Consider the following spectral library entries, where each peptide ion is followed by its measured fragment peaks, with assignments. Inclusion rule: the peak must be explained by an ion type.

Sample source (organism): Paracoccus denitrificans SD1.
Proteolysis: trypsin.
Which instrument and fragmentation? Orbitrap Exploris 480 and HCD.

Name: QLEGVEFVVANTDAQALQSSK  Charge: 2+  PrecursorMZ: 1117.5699
187.07,12 = EG internal; 214.16,19 = a2+
224.14,7 = b2-H2O+; 225.12,10 = b2-NH3+
234.14,7 = y2+; 242.15,19 = b2+
286.14,10 = EGV internal; 321.18,20 = y3+
353.18,6 = b3-H2O+; 354.17,9 = b3-NH3+
371.19,14 = b3+; 376.19,6 = VEF internal
410.20,7 = b4-H2O+; 411.19,27 = b4-NH3+
415.18,7 = EGVE internal; 428.21,12 = b4+
432.21,6 = y4-NH3+; 449.24,25 = y4+
499.29,14 = a5+; 509.27,7 = b5-H2O+
510.26,37 = b5-NH3+; 527.28,18 = b5+
562.32,18 = y5+; 633.36,27 = y6+
638.31,13 = b6-H2O+; 639.30,30 = b6-NH3+
656.32,11 = b6+; 761.41,13 = y7+
785.38,10 = b7-H2O+; 786.37,20 = b7-NH3+
803.39,17 = b7+; 832.45,24 = y8+
884.46,10 = b8-H2O+; 885.44,14 = b8-NH3+
902.46,19 = b8+; 947.48,18 = y9+
983.52,7 = b9-H2O+; 984.51,6 = b9-NH3+
1001.53,10 = b9+; 1048.53,23 = y10+
1108.56,25 = precursor-H2O++; 1145.55,8 = y11-NH3+
1162.57,45 = y11+; 1216.57,10 = y12-NH3+
1233.61,100 = y12+; 1315.65,10 = y13-NH3+
1332.68,95 = y13+; 1414.72,6 = y14-NH3+
1431.74,43 = y14+; 1578.81,38 = y15+
1689.84,6 = y16-H2O+; 1690.84,7 = y16-NH3+
1707.85,37 = y16+; 1992.99,7 = y19+
Certainty: almost certain